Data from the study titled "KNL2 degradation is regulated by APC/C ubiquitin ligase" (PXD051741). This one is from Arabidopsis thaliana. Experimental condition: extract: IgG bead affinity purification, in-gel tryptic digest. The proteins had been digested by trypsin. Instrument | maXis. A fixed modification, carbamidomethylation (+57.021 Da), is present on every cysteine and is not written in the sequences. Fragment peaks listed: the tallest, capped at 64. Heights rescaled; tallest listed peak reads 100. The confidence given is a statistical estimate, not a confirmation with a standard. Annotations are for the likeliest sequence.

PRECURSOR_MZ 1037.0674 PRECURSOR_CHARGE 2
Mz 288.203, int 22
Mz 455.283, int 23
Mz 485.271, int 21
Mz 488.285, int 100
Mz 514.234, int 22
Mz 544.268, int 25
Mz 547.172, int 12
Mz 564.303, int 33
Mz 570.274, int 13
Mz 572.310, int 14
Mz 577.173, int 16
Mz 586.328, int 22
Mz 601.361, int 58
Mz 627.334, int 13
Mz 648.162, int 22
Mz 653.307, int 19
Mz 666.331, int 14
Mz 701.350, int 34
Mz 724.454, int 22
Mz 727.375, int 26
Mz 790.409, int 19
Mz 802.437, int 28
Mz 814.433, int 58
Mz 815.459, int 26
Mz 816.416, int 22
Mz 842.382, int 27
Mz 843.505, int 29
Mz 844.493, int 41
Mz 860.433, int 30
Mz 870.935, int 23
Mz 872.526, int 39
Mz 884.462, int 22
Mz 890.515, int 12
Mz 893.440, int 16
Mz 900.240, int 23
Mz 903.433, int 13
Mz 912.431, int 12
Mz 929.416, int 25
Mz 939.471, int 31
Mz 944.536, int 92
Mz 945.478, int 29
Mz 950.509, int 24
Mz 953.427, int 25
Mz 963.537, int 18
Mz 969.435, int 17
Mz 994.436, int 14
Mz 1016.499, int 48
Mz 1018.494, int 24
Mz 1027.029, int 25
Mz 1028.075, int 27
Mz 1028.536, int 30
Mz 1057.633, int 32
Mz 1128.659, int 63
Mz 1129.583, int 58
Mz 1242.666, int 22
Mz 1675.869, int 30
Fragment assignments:
488.285	y4
601.361	y5
843.505	y7
944.536	y8
1057.633	y9
1128.659	y10
1675.869	y15
485.271	b5
572.310	b6
701.350	b7
814.433	b8
945.478	b9
1016.499	b10
1129.583	b11
1242.666	y11-NH3
1028.075	p-H2O^2
1028.536	p-NH3^2
Proposed peptide: INVASSEIMALTELINNLK 0.99
PTMs: none
Formula: C90H157N23O30S
Explained intensity: 46%
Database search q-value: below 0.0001
Observed mass: 2072.120 Da